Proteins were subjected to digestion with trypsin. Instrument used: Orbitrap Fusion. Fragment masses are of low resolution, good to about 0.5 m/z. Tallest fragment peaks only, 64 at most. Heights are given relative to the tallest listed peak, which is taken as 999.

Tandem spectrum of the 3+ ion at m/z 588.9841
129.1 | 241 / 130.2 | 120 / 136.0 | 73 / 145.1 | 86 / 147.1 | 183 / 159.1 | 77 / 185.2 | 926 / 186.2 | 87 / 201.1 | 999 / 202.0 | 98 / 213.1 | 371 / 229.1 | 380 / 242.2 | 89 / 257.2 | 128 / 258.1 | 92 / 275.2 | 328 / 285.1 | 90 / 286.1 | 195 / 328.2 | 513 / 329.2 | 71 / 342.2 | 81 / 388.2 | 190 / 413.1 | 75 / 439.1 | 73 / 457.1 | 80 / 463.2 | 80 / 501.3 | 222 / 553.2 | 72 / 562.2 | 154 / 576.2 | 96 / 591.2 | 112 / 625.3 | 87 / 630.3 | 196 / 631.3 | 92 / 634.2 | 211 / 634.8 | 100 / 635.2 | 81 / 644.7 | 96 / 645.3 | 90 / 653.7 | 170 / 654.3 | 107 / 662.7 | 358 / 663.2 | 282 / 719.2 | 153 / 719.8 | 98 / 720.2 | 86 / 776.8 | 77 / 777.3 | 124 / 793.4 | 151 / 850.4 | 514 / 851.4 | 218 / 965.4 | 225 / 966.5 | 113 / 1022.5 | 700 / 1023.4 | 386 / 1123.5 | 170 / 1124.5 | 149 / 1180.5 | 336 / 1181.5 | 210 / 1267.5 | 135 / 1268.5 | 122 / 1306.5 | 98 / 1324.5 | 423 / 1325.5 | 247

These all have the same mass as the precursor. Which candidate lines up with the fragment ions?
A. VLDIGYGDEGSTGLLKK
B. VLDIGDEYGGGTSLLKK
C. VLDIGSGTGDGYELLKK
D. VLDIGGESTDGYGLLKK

C fits best. Ion types: b and y; matched: 13 for A, 13 for B, 21 for C and 12 for D.

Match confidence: 0.99
Assigned peaks:
147.1 y_1
275.2 y_2
388.2 y_3
501.3 y_4
630.3 y_5
793.4 y_6
850.4 y_7
965.4 y_8
1022.5 y_9
1123.5 y_10
562.2 y_10^2
1180.5 y_11
591.2 y_11^2
1267.5 y_12
634.2 y_12^2
1324.5 y_13
662.7 y_13^2
719.2 y_14^2
777.3 y_15^2
213.1 b_2
328.2 b_3
257.2 y_2-H2O
553.2 y_10-H2O^2
653.7 y_13-H2O^2
185.2 a_2
413.1 a_4
625.3 y_12-H2O^2 or b_7-NH3
136.0 imm(Y)
631.3 y_5 isotope
851.4 y_7 isotope
966.5 y_8 isotope
1023.4 y_9 isotope
1124.5 y_10 isotope
1181.5 y_11 isotope
1268.5 y_12 isotope
1325.5 y_13 isotope